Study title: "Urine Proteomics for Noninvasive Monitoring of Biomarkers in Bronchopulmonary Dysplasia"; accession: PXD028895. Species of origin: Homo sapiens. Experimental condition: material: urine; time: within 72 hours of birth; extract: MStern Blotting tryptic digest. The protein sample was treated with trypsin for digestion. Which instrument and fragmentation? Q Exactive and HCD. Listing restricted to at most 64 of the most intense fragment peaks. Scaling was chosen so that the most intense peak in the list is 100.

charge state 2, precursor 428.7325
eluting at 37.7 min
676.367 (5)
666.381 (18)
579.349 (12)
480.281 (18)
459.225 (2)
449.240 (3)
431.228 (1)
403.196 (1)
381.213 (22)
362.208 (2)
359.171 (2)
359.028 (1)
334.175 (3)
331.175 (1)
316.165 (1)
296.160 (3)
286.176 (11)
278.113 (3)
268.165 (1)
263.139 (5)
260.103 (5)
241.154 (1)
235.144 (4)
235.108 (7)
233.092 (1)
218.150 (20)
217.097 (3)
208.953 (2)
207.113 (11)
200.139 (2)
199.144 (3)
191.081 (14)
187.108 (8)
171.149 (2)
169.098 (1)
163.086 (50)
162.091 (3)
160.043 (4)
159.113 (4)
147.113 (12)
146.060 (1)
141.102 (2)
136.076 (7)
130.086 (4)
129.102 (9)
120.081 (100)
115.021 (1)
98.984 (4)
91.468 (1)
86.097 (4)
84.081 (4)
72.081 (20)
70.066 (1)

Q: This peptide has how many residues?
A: The peptide is 7 residues long.

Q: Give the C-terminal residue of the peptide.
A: Lysine [K].

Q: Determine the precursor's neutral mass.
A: That works out to 855.450 Da: (m/z − 1.00728) × 2.

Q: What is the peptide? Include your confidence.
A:
1. [+43.0058]-FSVVYAK, probability 0.90

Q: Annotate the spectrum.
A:
147.113,y1
218.150,y2
381.213,y3
480.281,y4
579.349,y5
666.381,y6
191.081,b1
278.113,b2
129.102,y1-H2O
130.086,y1-NH3
200.139,y2-H2O
260.103,b2-H2O
359.171,b3-H2O
163.086,a1
159.113,int. SV-CO
169.098,int. SV-H2O
171.149,int. VV-CO
187.108,int. SV
199.144,int. VV
207.113,int. YA-CO
235.108,int. YA
235.144,int. VY-CO
263.139,int. VY
268.165,int. SVV-H2O
286.176,int. SVV
334.175,int. VYA
362.208,int. VVY
449.240,int. SVVY
72.081,imm(V)
84.081,imm(K-NH3)
120.081,imm(F)
136.076,imm(Y)

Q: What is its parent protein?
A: Alpha-2-HS-glycoprotein (AHSG, P02765), residues 125 to 131.

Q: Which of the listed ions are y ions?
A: y1, y2, y3, y4, y5 and y6.

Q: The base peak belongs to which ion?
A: Ion: imm(F). m/z: 120.081. Corresponds to the immonium ion of phenylalanine.